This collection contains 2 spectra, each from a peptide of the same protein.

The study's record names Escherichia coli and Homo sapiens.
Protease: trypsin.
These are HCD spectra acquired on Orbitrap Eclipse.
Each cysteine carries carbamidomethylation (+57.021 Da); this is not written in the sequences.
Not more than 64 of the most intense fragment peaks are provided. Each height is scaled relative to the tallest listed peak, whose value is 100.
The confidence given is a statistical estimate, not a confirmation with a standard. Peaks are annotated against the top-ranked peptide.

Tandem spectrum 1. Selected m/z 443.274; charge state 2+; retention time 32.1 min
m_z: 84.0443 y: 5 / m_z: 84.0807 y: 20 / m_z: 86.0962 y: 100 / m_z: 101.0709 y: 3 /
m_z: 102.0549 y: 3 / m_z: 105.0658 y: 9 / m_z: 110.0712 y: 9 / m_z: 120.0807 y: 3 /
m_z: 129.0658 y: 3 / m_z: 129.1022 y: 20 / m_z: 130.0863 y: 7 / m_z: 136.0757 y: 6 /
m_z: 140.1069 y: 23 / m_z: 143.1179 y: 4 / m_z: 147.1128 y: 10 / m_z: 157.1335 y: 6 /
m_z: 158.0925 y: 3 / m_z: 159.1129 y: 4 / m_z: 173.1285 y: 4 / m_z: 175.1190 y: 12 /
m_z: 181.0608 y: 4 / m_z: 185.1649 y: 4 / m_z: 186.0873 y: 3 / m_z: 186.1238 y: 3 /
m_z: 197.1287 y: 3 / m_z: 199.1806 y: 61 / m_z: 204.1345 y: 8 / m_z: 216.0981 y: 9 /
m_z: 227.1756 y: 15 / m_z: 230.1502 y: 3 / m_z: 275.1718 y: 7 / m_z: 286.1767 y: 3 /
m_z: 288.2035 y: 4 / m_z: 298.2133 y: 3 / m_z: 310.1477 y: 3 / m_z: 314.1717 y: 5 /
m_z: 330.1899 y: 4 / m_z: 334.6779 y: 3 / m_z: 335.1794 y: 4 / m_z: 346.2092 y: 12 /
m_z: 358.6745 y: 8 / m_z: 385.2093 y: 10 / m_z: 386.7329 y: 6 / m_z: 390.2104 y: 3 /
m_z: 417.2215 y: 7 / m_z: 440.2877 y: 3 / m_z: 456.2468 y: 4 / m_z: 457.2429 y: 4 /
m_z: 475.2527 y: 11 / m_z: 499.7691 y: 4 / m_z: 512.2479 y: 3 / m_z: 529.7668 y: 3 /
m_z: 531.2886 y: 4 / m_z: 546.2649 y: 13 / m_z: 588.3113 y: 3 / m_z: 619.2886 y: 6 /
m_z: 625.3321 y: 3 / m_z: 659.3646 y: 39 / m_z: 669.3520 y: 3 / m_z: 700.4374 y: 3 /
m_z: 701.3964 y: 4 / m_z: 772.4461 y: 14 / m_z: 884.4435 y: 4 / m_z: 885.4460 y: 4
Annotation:
m/z 84.0443: Imm-E-H2O
m/z 84.0807: Imm-K-NH3
m/z 86.0962: Imm-L/I
m/z 101.0709: internal AG-CO
m/z 102.0549: Imm-E
m/z 129.0658: internal AG
m/z 129.1022: y1-H2O
m/z 130.0863: y1-NH3
m/z 147.1128: y1
m/z 186.1238: y2-H2O
m/z 199.1806: a2
m/z 204.1345: y2
m/z 227.1756: b2
m/z 275.1718: y3
m/z 286.1767: internal K[Propionyl]E-CO
m/z 298.2133: internal IK[Propionyl]
m/z 314.1717: internal K[Propionyl]E
m/z 330.1899: y6 2+
m/z 346.2092: y4
m/z 385.2093: internal K[Propionyl]EA
m/z 386.7329: y7 2+
m/z 456.2468: internal K[Propionyl]EAA
m/z 457.2429: y5-H2O
m/z 475.2527: y5
Top candidate: LIK[Propionyl]EAAGK (0.90)

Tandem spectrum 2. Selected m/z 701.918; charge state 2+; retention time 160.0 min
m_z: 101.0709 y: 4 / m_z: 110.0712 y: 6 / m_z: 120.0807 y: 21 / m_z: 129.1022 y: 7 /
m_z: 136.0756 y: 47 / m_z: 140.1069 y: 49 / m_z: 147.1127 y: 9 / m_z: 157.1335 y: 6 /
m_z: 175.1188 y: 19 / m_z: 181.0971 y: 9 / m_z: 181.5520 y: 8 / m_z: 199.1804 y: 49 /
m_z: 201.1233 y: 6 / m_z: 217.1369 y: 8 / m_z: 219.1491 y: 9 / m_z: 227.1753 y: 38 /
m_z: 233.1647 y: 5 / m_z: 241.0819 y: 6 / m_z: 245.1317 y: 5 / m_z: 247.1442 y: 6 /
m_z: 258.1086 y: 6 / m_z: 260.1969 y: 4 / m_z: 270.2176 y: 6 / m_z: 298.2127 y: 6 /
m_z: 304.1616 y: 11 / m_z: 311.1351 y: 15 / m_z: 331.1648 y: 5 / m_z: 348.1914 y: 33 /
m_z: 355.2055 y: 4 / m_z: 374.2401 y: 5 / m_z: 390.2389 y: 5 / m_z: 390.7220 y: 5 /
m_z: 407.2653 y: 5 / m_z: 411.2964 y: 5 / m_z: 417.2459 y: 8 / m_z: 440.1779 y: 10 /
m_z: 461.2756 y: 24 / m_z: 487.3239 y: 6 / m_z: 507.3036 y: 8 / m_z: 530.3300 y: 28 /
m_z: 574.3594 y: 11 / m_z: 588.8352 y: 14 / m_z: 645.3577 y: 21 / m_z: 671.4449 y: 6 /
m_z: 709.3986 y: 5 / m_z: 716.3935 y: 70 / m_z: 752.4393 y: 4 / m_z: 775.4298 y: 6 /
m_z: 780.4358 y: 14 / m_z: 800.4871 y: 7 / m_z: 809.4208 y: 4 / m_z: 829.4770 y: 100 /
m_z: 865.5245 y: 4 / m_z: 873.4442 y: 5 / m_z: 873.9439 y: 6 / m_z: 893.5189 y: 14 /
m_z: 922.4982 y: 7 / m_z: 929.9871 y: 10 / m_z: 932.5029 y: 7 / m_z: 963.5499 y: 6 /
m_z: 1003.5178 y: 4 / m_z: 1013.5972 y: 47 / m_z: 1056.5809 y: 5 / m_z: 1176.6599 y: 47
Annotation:
m/z 136.0756: Imm-Y
m/z 175.1188: y1
m/z 199.1804: a2
m/z 227.1753: b2
m/z 270.2176: internal K[Propionyl]L-CO
m/z 298.2127: internal K[Propionyl]L
m/z 304.1616: y2
m/z 348.1914: internal YK[Propionyl]
m/z 390.2389: b3
m/z 417.2459: y3
m/z 461.2756: internal LYK[Propionyl]
m/z 507.3036: y8 2+
m/z 530.3300: y4
m/z 574.3594: b4
m/z 588.8352: y9 2+
m/z 645.3577: y5
m/z 716.3935: y6
m/z 829.4770: y7
m/z 1013.5972: y8
m/z 1176.6599: y9
Top candidate: LLYK[Propionyl]LADLIER (0.90)

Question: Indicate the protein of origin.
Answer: Aldehyde dehydrogenase 1A1 (ALDH1A1, P00352, Homo sapiens).

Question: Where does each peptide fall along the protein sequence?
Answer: LLYKLADLIER (88-98), LIKEAAGK (253-260).

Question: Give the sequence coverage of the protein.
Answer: That is 19 of 501 residues, so 4%.